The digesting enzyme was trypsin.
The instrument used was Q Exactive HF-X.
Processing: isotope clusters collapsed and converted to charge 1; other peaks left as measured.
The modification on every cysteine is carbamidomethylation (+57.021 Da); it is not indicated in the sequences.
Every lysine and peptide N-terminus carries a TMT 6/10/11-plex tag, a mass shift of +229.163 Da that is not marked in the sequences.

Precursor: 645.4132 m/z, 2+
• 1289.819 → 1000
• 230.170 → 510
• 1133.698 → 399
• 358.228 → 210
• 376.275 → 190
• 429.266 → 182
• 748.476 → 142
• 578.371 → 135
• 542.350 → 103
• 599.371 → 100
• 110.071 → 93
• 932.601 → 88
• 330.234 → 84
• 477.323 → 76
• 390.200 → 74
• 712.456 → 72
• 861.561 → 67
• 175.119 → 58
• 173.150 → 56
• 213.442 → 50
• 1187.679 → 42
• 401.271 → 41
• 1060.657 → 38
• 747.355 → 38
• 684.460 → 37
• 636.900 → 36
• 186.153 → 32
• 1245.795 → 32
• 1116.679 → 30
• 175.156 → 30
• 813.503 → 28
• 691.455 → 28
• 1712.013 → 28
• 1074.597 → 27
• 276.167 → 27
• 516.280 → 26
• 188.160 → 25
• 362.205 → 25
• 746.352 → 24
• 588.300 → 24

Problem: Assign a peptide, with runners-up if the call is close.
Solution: QALGITTK
Conf.: 0.99

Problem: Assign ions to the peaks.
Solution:
230.170  intact tag
330.234  a1
358.228  b1
376.275  y1
401.271  a2
429.266  b2
477.323  y2
542.350  b3
578.371  y3
599.371  b4
636.900  p-17^2+
684.460  a5
691.455  y4
712.456  b5
748.476  y5
813.503  b6
861.561  y6
932.601  y7
1289.819  p

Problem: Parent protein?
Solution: Putative ribosomal protein uL10-like (RPLP0P6, Q8NHW5), residues 139 to 146 (other genes whose proteins hold it: 1).

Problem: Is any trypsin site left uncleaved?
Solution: No missed cleavages.

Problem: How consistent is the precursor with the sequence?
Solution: The m/z calculates to 645.4133, so the error is -0.1 ppm.

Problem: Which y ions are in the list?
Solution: y1, y2, y3, y4, y5, y6 and y7.